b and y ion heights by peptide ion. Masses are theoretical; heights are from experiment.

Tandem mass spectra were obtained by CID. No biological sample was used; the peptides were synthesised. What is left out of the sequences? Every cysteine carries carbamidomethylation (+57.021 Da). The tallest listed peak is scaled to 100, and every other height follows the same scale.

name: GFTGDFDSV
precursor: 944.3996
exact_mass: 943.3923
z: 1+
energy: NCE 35
peak_mz: [306.145, 320.145, 467.214, 478.193, 582.241, 625.262, 639.262, 740.289, 740.310, 827.321, 887.378]
rel: [1, 1, 4, 8, 2, 28, 10, 100, 100, 66, 1]
label: ["b3", "y3", "y4", "b5", "y5", "b6", "y6", "b7", "y7", "b8", "y8"]

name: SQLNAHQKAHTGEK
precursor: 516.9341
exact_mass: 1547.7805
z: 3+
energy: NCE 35
peak_mz: [147.113, 167.092, 216.098, 276.155, 286.145, 326.164, 329.182, 333.177, 385.711, 390.193, 434.225, 443.225, 449.741, 454.241, 489.759, 514.262, 518.270, 553.789, 558.289, 571.283, 608.813, 610.810, 637.323, 642.321, 651.321, 667.352, 701.845, 731.381, 770.416, 779.379, 898.474, 907.474, 978.512, 1035.533, 1106.570, 1115.570]
rel: [1, 1, 13, 1, 1, 1, 2, 1, 1, 1, 3, 1, 2, 1, 5, 1, 1, 6, 1, 2, 1, 23, 2, 4, 2, 100, 8, 2, 1, 1, 1, 1, 1, 1, 1, 1]
label: ["y1", "y3++", "b2", "y2", "y5++", "b6++", "b3", "y3", "y7++", "b7++", "y4", "b4", "y8++", "b8++", "b9++", "b5", "y9++", "y10++", "b10++", "y5", "b11++", "y11++", "b12++", "y6", "b6", "y12++", "b13++", "y13++", "y7", "b7", "y8", "b8", "b9", "y9", "y10", "b10"]

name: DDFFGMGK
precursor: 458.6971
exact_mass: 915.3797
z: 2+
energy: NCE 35
peak_mz: [147.113, 204.134, 231.061, 270.136, 335.175, 343.670, 378.130, 392.196, 401.184, 525.198, 539.265, 582.219, 686.333, 713.260, 770.281, 801.360]
rel: [2, 16, 38, 1, 6, 11, 31, 55, 4, 18, 67, 3, 100, 10, 5, 1]
label: ["y1", "y2", "b2", "y5++", "y3", "y6++", "b3", "y4", "y7++", "b4", "y5", "b5", "y6", "b6", "b7", "y7"]

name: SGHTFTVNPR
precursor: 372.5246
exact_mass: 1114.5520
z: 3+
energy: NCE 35
peak_mz: [136.589, 141.563, 192.087, 243.145, 272.172, 282.120, 365.680, 383.167, 386.215, 417.727, 422.701, 471.227, 485.283, 486.257, 514.767, 530.236, 586.331, 631.283, 730.352, 733.399, 834.447, 844.395]
rel: [1, 1, 1, 1, 30, 1, 1, 1, 100, 15, 10, 1, 18, 5, 1, 6, 3, 17, 5, 1, 1, 1]
label: ["y2++", "b3++", "b4++", "y4++", "y2", "b3", "b7++", "b4", "y3", "y7++", "b8++", "b9++", "y4", "y8++", "y9++", "b5", "y5", "b6", "b7", "y6", "y7", "b8"]